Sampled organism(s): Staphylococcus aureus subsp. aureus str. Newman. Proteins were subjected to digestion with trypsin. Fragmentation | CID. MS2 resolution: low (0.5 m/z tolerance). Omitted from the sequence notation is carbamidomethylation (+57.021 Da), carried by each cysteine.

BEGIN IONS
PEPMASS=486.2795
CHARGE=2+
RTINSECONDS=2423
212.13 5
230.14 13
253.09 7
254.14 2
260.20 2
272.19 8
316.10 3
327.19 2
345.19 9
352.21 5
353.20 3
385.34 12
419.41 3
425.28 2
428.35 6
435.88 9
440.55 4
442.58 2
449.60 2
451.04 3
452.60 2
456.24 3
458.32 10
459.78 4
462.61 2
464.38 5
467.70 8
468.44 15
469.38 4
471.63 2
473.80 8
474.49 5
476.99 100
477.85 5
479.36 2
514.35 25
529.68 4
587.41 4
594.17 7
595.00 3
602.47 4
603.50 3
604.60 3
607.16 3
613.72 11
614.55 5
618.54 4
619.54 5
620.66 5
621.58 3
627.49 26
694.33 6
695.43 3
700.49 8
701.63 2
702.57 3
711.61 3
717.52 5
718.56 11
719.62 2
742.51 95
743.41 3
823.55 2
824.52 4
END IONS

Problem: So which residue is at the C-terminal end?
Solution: Arginine, R.

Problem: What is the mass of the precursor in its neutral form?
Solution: Mass (neutral) 970.544 Da, computed as (m/z − 1.00728) × 2.

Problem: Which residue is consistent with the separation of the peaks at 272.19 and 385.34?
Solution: Difference 113.15, in line with leucine or isoleucine (L/I) (residue mass 113.08).

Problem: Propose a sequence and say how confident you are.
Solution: TKDIEIPR
Conf.: confident, 99%
Could also be: nothing close

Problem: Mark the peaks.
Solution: [(272.19, "y2+"), (385.34, "y3+"), (514.35, "y4+"), (627.49, "y5+"), (742.51, "y6+"), (435.88, "y7++"), (230.14, "b2+"), (345.19, "b3+"), (458.32, "b4+"), (587.41, "b5+"), (700.49, "b6+"), (212.13, "b2-H2O+"), (327.19, "b3-H2O+"), (476.99, "p-H2O++"), (701.63, "b6+ isotope"), (743.41, "y6+ isotope")]

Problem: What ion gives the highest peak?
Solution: Identity of m/z 476.99: p-H2O++ - the whole peptide after loss of water.

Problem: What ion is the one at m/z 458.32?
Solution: m/z 458.32 is labelled b4+, which refers to the first 4 residues (TKDI), charge 1+.